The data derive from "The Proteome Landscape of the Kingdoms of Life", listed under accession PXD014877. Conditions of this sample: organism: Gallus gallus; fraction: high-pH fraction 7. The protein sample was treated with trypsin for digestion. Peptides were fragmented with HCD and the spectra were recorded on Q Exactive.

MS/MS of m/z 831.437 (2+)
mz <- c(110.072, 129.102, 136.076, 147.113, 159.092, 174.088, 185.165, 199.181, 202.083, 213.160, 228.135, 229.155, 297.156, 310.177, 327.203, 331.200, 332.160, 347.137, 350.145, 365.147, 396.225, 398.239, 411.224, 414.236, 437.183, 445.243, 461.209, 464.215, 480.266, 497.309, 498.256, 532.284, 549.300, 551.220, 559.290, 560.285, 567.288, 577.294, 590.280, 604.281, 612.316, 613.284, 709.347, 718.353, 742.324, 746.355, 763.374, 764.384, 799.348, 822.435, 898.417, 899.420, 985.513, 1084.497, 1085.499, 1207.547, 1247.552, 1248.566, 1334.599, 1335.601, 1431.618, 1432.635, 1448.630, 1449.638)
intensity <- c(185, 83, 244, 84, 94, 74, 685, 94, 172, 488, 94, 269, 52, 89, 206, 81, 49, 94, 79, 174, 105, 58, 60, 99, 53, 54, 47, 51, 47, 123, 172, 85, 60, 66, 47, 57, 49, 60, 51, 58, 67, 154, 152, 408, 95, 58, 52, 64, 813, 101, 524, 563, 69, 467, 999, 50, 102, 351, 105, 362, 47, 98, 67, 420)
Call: LLPDHTYGVVSGGHPL (more likely than not)
Measured neutral mass: 1660.859 Da
Fragment annotation:
y14^2 718.353
y2 229.155
Y immonium 136.076
H immonium 110.072
y14-18^2 709.347
a2 199.181
y10 985.513
y12^2 612.316
y6 567.288